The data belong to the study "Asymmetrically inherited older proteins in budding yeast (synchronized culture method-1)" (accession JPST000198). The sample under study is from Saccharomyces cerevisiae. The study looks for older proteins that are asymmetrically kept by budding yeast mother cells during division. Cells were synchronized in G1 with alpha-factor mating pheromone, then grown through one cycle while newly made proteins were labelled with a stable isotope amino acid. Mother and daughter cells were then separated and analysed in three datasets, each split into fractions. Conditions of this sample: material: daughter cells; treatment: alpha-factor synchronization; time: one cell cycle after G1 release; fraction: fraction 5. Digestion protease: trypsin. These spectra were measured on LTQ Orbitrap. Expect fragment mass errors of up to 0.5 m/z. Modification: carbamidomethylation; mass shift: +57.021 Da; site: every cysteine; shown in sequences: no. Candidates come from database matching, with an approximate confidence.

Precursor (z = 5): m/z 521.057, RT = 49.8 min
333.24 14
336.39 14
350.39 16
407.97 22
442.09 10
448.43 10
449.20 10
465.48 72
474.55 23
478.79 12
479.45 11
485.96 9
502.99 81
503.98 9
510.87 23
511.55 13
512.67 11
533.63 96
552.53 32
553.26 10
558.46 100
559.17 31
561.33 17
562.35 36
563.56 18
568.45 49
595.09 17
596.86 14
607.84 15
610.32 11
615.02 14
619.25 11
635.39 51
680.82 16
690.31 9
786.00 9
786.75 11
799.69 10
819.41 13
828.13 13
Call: REYLHDDSRPVNDGKEELDSVK (99%)
PTMs: none
Formula: C109H173N33O41
Theoretical neutral mass: 2600.2467 Da
Cleavages seen: 11 of 21
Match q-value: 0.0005
Protein's organism: Saccharomyces cerevisiae
Order not shown by the fragments: R1-Y3, S8-D13, G14-K15, S20-K22
Interpreted peaks:
m/z 333.24: y3
m/z 350.39: b5++
m/z 407.97: b6++
m/z 448.43: y4
m/z 449.20: b3
m/z 465.48: b7++
m/z 502.99: y9++
m/z 533.63: b13+++
m/z 558.46: y15+++
m/z 561.33: y5
m/z 562.35: b4
m/z 596.86: y16+++
m/z 635.39: b10++ or y17+++
m/z 690.31: y6
m/z 799.69: b13++
m/z 819.41: y7
m/z 828.13: b14++ or y15-H2O++